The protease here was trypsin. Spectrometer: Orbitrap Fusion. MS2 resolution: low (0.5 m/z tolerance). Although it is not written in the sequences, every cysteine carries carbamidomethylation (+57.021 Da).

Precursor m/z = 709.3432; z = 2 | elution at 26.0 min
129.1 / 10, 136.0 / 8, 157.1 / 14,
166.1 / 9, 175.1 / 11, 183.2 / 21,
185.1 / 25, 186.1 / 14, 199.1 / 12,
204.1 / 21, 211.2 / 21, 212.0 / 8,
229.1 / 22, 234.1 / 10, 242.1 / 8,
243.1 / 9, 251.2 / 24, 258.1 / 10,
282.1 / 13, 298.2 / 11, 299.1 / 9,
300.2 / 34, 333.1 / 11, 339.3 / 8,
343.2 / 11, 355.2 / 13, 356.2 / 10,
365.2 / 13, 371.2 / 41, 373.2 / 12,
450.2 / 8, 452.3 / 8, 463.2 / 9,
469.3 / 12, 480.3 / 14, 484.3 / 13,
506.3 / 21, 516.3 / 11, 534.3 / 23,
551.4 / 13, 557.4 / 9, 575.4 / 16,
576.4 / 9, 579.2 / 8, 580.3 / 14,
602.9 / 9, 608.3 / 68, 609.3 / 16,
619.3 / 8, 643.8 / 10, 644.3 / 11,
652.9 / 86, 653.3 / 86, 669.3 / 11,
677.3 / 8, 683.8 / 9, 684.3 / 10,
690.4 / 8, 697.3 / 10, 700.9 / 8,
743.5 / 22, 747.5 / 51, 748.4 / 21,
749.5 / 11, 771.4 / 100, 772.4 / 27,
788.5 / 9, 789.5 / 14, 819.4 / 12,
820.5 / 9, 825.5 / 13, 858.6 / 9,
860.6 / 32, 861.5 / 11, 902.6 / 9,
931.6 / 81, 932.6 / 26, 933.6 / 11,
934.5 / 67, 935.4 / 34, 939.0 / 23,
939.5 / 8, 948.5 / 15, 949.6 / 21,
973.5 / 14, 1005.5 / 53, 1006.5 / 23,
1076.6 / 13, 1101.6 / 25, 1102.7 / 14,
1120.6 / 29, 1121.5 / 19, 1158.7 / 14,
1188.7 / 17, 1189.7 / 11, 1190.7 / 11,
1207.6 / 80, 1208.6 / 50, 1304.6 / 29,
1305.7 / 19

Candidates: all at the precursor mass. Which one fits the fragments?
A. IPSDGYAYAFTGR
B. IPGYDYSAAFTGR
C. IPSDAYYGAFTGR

IPSDAYYGAFTGR, option C. Count of matched b and y ions: 12 for A, 10 for B and 15 for C.

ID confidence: 0.99
Peak identities:
* 771.4 = y7
* 652.9 = y12++
* 1207.6 = y11
* 608.3 = y6
* 934.5 = y8
* 1005.5 = y9
* 1208.6 = y11 M+1
* 935.4 = y8 M+1
* 1120.6 = y10
* 1304.6 = y12
* 772.4 = y7 M+1
* 1006.5 = y9 M+1
* 211.2 = b2
* 183.2 = a2
* 1305.7 = y12 M+1
* 1121.5 = y10 M+1
* 609.3 = y6 M+1
* 480.3 = y4
* 157.1 = y1-H2O
* 484.3 = b5
* 551.4 = y5
* 298.2 = b3
* 333.1 = y3
* 175.1 = y1
* 619.3 = a6